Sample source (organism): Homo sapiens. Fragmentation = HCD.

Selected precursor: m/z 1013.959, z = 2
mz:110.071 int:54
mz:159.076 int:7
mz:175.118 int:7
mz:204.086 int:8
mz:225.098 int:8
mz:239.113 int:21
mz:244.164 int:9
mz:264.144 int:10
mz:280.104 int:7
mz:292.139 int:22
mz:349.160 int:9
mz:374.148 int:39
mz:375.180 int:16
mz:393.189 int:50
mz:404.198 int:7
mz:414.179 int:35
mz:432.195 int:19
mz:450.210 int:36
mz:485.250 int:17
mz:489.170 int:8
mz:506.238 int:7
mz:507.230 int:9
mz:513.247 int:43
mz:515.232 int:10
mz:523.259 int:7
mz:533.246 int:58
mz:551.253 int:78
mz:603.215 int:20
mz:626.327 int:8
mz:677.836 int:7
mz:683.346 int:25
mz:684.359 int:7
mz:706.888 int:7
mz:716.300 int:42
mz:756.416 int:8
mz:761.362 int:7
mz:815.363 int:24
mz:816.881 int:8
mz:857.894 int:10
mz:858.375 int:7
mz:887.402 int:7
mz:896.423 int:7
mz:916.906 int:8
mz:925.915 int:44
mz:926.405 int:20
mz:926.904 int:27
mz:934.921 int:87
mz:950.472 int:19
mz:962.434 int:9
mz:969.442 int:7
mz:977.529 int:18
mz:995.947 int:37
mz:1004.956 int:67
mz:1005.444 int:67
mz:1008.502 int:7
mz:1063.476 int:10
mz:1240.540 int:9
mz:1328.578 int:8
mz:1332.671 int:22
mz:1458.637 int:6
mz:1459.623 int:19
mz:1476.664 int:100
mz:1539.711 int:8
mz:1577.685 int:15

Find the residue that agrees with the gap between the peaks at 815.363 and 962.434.
gap=147.071; residue=phenylalanine (F); residue mass=147.068

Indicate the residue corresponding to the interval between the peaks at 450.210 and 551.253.
Here the gap is 101.043, a match for threonine (T) with its residue mass of 101.048.

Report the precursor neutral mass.
Multiplying (m/z − 1.00728) by 2 gives a neutral mass of 2025.903 Da.

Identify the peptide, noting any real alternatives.
1) ASPGHTPGC(+57.02)VTFVLNDHSM, 0.99

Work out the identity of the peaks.
| m/z | ion |
|---|---|
| 110.071 | Imm-H |
| 159.076 | b2 |
| 225.098 | int HS |
| 239.113 | int HT |
| 292.139 | int PGH |
| 374.148 | y3 |
| 393.189 | int PGHT |
| 414.179 | int PGC(+57.02)V |
| 432.195 | b5-H2O |
| 450.210 | b5 |
| 489.170 | y4 |
| 523.259 | a6 |
| 533.246 | b11(2+) |
| 551.253 | b6 |
| 603.215 | y5 |
| 716.300 | y6 |
| 761.362 | b15-NH3(2+) |
| 815.363 | y7 |
| 857.894 | y15(2+) |
| 887.402 | b17-NH3(2+) |
| 925.915 | y17-H2O(2+) |
| 926.405 | y17-NH3(2+) |
| 926.904 | y17-NH3(2+) iso1 |
| 934.921 | y17(2+) |
| 962.434 | y8 |
| 969.442 | y18-H2O(2+) |
| 1004.956 | precursor-H2O(2+) |
| 1005.444 | precursor-NH3(2+) |
| 1063.476 | y9 |
| 1458.637 | y13-H2O |
| 1459.623 | y13-NH3 |
| 1476.664 | y13 |
| 1577.685 | y14 |

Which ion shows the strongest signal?
Identity of m/z 1476.664: y13 - the last 13 residues (PGCVTFVLNDHSM), charge 1+.

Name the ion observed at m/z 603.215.
The signal at m/z 603.215 is annotated y5: the last 5 residues (NDHSM), charge 1+.

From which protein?
Persulfide dioxygenase ETHE1, mitochondrial (ETHE1, O95571), residues 131 to 149.